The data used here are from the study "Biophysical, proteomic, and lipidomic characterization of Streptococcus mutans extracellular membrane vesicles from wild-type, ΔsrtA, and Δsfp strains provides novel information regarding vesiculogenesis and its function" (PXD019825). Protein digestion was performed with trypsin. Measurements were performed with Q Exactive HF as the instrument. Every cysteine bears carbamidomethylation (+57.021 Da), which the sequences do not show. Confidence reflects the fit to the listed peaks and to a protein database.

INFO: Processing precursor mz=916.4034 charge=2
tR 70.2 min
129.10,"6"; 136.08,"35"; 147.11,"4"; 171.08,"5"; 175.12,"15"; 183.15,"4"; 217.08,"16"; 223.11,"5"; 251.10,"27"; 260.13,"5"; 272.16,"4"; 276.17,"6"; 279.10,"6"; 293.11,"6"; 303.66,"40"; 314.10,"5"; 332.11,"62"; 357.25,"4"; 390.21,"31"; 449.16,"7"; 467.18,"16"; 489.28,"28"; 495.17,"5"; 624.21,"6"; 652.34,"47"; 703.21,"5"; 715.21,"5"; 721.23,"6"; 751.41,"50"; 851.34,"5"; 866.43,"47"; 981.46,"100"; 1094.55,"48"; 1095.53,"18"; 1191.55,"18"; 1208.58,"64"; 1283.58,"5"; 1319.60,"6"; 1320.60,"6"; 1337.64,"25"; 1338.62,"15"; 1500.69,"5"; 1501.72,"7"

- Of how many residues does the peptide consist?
  The peptide is 15 residues long.

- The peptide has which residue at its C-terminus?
  R, arginine.

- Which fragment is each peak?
  y1 +R (175.12), y2 +T (276.17), y3 +N (390.21), y4 +V (489.28), y5 +Y (652.34), y6 +V (751.41), y7 +D (866.43), y8 +D (981.46), y9 +L (1094.55), y10 +N (1208.58), y11 +E (1337.64), y12 +Y (1500.69), b2 +TD (217.08), b3 +D (332.11), b4 +Y (495.17), b5 +E (624.21), b7 +NL (851.34), y10-NH3 (1191.55), y11-H2O (1319.60), y11-NH3 (1320.60), b3-H2O (314.10), b6-NH3 (721.23), a4 (467.18), int. DY-CO (251.10), int. DY (279.10), int. YE (293.11), imm. Y (136.08)

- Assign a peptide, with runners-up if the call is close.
  TDDYENLDDVYVNTR
Probability correct: 99%

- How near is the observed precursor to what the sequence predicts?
  The expected m/z is 916.4027, making the error +0.8 ppm.

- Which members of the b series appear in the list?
  b2, b3, b4, b5 and b7.

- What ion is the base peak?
  The peak at m/z 981.46 belongs to y8, i.e. the last 8 residues (DDVYVNTR), charge 1+.

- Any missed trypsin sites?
  No site was missed.